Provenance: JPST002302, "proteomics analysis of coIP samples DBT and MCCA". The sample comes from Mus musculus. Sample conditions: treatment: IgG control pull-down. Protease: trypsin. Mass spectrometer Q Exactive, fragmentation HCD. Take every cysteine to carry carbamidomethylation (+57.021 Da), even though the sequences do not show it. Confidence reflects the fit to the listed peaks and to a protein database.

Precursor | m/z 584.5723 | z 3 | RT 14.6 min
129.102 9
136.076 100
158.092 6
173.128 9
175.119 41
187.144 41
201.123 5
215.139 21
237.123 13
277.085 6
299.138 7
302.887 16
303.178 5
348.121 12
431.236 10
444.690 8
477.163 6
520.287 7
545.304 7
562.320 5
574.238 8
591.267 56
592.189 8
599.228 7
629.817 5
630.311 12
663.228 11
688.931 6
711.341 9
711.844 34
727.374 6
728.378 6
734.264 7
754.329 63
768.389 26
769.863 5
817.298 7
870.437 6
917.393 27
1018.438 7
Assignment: M[Oxidation]EAEDAATYYCQQR
Match confidence: 0.99
Error: +1.4 ppm
Cleavages seen: 12 of 13
Precursor neutral mass: 1750.695 Da
Stretches of unproven order: M1-E2
Fragment matches:
mz,ion
175.119,y1 +R
303.178,y2 +Q
431.236,y3 +Q
591.267,y4 +C
754.329,y5 +Y
917.393,y6 +Y
1018.438,y7 +T
277.085,b2 +M[Oxidation]E
348.121,b3 +A
477.163,b4 +E
592.189,b5 +D
663.228,b6 +A
734.264,b7 +A
158.092,y1-NH3
574.238,y4-NH3
599.228,b6-CH4SO
817.298,b8-H2O
136.076,imm(Y)